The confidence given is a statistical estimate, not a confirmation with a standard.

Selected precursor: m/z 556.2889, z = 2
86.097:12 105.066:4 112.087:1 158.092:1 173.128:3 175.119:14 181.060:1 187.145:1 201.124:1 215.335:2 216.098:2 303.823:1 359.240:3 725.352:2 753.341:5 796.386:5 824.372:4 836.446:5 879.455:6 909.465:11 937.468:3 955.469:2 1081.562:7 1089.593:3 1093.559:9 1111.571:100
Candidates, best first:
1. SQSSVLEAIR and a sodium ion in place of a proton (+21.982 Da), position not fixed by the fragments, toss-up, 40%
2. anything else, toss-up, 60%
Precursor neutral mass: 1110.563 Da
Labelled peaks: 86.10 imm(L/I) | 112.09 imm(R-NH3) | 158.09 y1-NH3+ | 175.12 y1+ | 216.10 b2+ | 359.24 y3+ | 753.34 b7+ | 796.39 a8+ | 824.37 b8+ | 879.46 y8-NH3+ | 909.47 a9+ | 937.47 b9+ | 1111.57 parent+

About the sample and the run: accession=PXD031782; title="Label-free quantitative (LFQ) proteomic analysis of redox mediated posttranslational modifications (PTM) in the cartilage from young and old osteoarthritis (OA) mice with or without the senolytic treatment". Species of origin: Mus musculus. Digestion: trypsin. Data were collected on Q Exactive HF.